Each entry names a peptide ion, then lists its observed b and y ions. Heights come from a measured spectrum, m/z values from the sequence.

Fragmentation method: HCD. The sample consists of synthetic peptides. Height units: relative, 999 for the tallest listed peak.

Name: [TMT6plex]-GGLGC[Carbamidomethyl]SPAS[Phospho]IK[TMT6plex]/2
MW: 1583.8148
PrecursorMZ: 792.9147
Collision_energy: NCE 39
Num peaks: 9
287.192 190 b1
344.213 350 b2
376.276 999 y1
457.297 250 b3
489.360 260 y2
514.319 200 b4
674.349 370 b5
761.381 440 b6
929.471 70 b8

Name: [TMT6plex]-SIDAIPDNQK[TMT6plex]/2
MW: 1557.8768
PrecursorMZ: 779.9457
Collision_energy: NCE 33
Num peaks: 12
317.202 235 b1
376.276 235 y1
430.286 176 b2
504.334 59 y2
545.313 823 b3
616.350 705 b4
618.377 529 y3
729.434 764 b5
830.457 999 y5
941.514 118 b7
943.541 59 y6
1014.578 176 y7

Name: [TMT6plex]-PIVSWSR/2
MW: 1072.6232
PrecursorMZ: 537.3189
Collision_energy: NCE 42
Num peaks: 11
175.119 999 y1
262.151 140 y2
327.223 40 b1
440.307 500 b2
448.230 80 y3
535.262 160 y4
539.375 470 b3
626.407 509 b4
634.331 160 y5
747.415 90 y6
812.487 50 b5

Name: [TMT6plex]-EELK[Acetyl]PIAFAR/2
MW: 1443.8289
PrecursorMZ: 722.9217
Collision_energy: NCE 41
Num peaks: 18
175.119 719 y1
246.156 100 y2
359.213 400 b1
393.224 110 y3
434.753 40 b5^2+
464.262 140 y4
488.255 689 b2
577.346 40 y5
600.347 70 b8^2+
601.339 460 b3
674.398 390 y6
771.445 999 b4
844.504 130 y7
868.498 50 b5
957.588 160 y8
981.582 90 b6
1052.619 50 b7
1086.631 180 y9

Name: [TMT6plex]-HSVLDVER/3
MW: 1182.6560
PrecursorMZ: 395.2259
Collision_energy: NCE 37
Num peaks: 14
175.119 929 y1
184.118 380 b1^2+
227.634 280 b2^2+
277.168 30 b3^2+
304.162 160 y2
367.229 999 b1
403.230 749 y3
454.261 959 b2
518.257 739 y4
553.330 210 b3
631.341 559 y5
730.409 30 y6
781.441 30 b5
817.441 20 y7

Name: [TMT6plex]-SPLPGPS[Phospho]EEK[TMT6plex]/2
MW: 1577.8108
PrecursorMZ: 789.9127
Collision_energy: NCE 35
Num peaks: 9
317.202 989 b1
376.276 759 y1
414.255 110 b2
505.318 240 y2
526.747 70 y7^2+
527.339 999 b3
634.361 180 y3
681.413 120 b5
1052.486 50 y7